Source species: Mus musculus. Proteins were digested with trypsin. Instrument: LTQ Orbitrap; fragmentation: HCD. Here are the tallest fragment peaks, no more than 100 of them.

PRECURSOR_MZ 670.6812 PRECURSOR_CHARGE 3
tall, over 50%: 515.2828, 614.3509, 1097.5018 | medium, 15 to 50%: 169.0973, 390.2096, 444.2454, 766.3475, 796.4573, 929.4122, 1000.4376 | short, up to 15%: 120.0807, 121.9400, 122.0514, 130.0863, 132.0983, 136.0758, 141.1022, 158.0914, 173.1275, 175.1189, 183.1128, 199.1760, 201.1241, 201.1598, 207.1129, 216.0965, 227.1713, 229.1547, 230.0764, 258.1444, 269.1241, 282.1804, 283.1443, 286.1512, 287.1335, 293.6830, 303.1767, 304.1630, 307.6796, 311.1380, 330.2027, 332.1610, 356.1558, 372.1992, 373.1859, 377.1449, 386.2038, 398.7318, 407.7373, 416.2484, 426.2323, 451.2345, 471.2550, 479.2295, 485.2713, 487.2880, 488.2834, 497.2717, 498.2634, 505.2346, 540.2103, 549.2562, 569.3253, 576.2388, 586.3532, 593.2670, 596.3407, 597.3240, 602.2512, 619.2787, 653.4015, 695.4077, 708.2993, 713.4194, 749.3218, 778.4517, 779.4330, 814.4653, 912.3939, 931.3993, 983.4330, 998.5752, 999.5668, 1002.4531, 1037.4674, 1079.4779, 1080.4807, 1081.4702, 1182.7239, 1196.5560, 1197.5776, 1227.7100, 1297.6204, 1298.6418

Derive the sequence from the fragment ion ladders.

For precursor m/z 670.6812 and charge 3+: neutral mass 2009.022 Da.

The y ions, taken from the C-terminus, build up from water plus a proton (19.018):
y1 175.1189: +156.1011 = R
y2 303.1767: +128.0578 = Q
y3 390.2096: +87.0329 = S
y4 505.2346: +115.0250 = D
y5 619.2787: +114.0441 = N
y6 766.3475: +147.0688 = F
y7 929.4122: +163.0647 = Y
y9 1097.5018: +168.0896 = perhaps A + P (order unknown)
y11 1297.6204: +200.1186 = perhaps L/I + S, or T + V (order unknown)
Interval from the last y ion to the full peptide (MH+): 712.41 = a gap, not read here

Starting from a proton (1.007), the b series reads from the N-terminus:
b1 130.0863: +129.0790 = T with the terminal +28.03
b2 229.1547: +99.0684 = V
b3 330.2027: +101.0480 = T
b4 444.2454: +114.0427 = N
b5 515.2828: +71.0374 = A
b6 614.3509: +99.0681 = V
b7 713.4194: +99.0685 = V
b8 814.4653: +101.0459 = T

From b 814.4653, y 1097.5018 and the neutral mass: 99.07 = V

So far the sequence reads [+28.0313]-TVTNAVVTV[168.0896 Da]YFNDSQR, with masses in place of the unread parts.

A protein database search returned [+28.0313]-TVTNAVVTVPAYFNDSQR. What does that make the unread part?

- PA: calculated 168.090, observed 168.0896
Peptide mass: 2009.022 Da (calculated).

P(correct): 90%
Peak assignments:
120.0807	immonium F
130.0863	b1
136.0758	immonium Y
141.1022	PA-CO internal
158.0914	y1-NH3
169.0973	PA internal
173.1275	VT-CO internal
175.1189	y1
183.1128	VT-H2O internal
201.1241	VT internal
201.1598	a2
216.0965	TN internal
229.1547	b2
230.0764	ND internal
269.1241	TNA-H2O internal
283.1443	YF-CO internal
286.1512	y2-NH3
287.1335	TNA internal
303.1767	y2
311.1380	YF internal
330.2027	b3
332.1610	PAY internal
372.1992	y3-H2O
373.1859	y3-NH3
377.1449	FND internal
386.2038	VTNA internal
390.2096	y3
416.2484	a4
426.2323	b4-H2O
444.2454	b4
479.2295	PAYF internal
487.2880	a5
497.2717	b5-H2O
505.2346	y4
515.2828	b5
540.2103	YFND internal
549.2562	y9++
586.3532	a6
596.3407	b6-H2O
597.3240	b6-NH3
602.2512	y5-NH3
614.3509	b6
619.2787	y5
695.4077	b7-H2O
708.2993	PAYFND internal
713.4194	b7
749.3218	y6-NH3
766.3475	y6
796.4573	b8-H2O
814.4653	b8
929.4122	y7
1080.4807	y9-NH3
1097.5018	y9
1297.6204	y11